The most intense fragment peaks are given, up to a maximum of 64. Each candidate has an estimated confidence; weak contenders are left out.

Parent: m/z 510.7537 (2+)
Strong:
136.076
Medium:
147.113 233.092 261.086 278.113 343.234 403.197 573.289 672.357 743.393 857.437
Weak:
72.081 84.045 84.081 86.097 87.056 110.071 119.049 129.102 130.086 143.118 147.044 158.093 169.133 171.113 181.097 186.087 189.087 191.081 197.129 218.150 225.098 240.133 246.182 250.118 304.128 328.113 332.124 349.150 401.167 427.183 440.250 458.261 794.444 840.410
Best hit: YNAVDDPVK, probability 0.99
Share of listed intensity explained: 82%
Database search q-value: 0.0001
Source protein: Aldehyde-alcohol dehydrogenase (GL50803_0093358, A8B3J7)
Precursor neutral mass: 1019.493 Da
Residues the ladder does not order: none
Matched peaks:
ion	m/z
immonium V	72.081
immonium K-NH3	84.081
immonium N	87.056
y(1)-H2O	129.102
y(1)-NH3	130.086
immonium Y	136.076
int AV-CO	143.118
y(1)	147.113
int NA-CO	158.093
int PV-CO	169.133
int AV	171.113
int NA	186.087
int PV	197.129
y(2)	246.182
a(2)	250.118
b(2)-NH3	261.086
b(2)	278.113
int DDP	328.113
b(3)-NH3	332.124
y(3)	343.234
b(3)	349.150
int AVDD	401.167
int VDDP	427.183
y(4)-H2O	440.250
y(4)	458.261
y(5)	573.289
y(6)	672.357
y(7)	743.393
y(8)-NH3	840.410
y(8)	857.437

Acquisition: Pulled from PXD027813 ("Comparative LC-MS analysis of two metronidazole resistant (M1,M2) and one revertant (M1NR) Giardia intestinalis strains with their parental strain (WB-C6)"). Origin (species): Giardia lamblia ATCC 50803. Conditions of this sample: material: trophozoite cells; medium: TYI-S-33; strain: WB-C6; genotype: parental, metronidazole sensitive. Proteolysis: trypsin. MS instrument: Q Exactive Plus | fragmentation: HCD.